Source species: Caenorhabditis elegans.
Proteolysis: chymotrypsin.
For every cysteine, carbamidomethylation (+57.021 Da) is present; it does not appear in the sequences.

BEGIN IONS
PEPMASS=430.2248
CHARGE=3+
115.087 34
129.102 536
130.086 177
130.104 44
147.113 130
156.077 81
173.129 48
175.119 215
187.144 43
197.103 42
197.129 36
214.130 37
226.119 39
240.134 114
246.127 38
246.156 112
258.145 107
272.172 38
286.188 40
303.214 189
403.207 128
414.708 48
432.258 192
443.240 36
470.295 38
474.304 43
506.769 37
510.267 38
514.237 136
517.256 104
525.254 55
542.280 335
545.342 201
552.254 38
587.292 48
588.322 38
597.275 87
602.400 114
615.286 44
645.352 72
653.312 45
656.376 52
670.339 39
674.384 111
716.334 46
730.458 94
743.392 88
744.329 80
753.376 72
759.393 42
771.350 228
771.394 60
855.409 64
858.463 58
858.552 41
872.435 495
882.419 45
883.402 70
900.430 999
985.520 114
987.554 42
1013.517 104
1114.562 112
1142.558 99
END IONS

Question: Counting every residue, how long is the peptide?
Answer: A total of 11 residues.

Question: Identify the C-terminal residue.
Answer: It is arginine (R).

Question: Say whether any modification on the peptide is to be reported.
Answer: No, nothing to report.

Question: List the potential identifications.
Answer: GRGDQTEIEKR
Certainty: fairly confident
Runners-up: none close

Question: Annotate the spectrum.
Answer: 175.119: y1 | 197.103: b2-NH3 | 214.130: b2 | 286.188: y2-NH3 | 303.214: y2 | 432.258: y3 | 443.240: y7-H2O++ | 514.237: b5 | 545.342: y4 | 587.292: a6 | 597.275: b6-H2O | 615.286: b6 | 656.376: y5-H2O | 674.384: y5 | 716.334: a7 | 744.329: b7

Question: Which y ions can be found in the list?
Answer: y1, y2, y3, y4 and y5.

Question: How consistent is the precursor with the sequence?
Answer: Taking 430.2250 as the calculated m/z, the error equals -0.4 ppm.

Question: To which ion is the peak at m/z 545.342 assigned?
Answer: It is y4 at m/z 545.342: the last 4 residues (IEKR), charge 1+.

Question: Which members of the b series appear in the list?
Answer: b2, b5, b6 and b7.